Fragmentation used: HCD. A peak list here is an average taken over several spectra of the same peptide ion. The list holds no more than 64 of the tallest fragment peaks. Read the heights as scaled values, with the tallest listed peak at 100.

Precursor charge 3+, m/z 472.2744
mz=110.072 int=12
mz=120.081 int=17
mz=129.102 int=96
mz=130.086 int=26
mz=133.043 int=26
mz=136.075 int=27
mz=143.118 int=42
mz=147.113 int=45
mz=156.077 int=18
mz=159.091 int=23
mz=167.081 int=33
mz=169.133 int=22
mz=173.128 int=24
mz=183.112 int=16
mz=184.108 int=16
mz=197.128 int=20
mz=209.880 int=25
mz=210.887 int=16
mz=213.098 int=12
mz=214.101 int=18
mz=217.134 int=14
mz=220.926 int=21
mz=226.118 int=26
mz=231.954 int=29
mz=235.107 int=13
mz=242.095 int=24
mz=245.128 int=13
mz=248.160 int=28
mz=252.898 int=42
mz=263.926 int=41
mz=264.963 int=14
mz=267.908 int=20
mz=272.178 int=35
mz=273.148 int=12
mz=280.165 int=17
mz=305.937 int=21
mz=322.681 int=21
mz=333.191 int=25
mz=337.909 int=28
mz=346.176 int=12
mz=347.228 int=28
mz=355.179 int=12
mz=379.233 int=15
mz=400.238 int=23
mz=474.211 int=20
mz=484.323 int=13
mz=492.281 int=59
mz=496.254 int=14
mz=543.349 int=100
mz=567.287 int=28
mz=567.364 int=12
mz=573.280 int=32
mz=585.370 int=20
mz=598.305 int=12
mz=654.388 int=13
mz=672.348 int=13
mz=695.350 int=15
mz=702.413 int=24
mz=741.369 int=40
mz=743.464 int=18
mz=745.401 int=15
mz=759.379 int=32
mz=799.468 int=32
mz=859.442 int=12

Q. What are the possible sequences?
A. AMRDVVSIPVTVK
ID confidence: 99%
Alternative assignments: none close

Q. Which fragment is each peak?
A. y1-H2O = 129.102, y1-NH3 = 130.086, y1 = 147.113, y5²⁺ = 272.178, y3 = 347.228, b4 = 474.211, y5 = 543.349, b5 = 573.280, b6 = 672.348, b7-H2O = 741.369, y7 = 743.464, b7 = 759.379

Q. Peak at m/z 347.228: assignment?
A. m/z: 347.228 | Ion: y3 | Description: the last 3 residues (TVK), charge 1+

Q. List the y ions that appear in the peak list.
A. y1, y3, y5 and y7.

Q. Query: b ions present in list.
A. b4, b5, b6 and b7.